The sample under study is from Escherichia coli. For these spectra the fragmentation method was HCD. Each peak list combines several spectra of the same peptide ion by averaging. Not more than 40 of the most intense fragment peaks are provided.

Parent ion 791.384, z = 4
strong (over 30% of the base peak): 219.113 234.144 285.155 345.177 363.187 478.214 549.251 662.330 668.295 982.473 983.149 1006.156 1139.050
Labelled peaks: 234.14: y2, 363.19: y3, 478.21: y4, 662.33: y6, 1139.05: y21^2, 219.11: b2, 1006.16: b29^3, 345.18: y3-H2O
Candidates, best first:
#1 FAGTGDSHIAFASPDENRSVLAAWIADESK (probable, 90%)
Modified residues: none
Monoisotopic mass: 3161.5054 Da
Intensity explained: 55%
Bonds covered: 7 of 29
Protein: 2',3'-cyclic-nucleotide 2'-phosphodiesterase/3'-nucleotidase (cpdB, P08331)
Species: Escherichia coli
Residues whose order the peaks leave open: F1-A2, G3-I9, A10-W24, I25-A26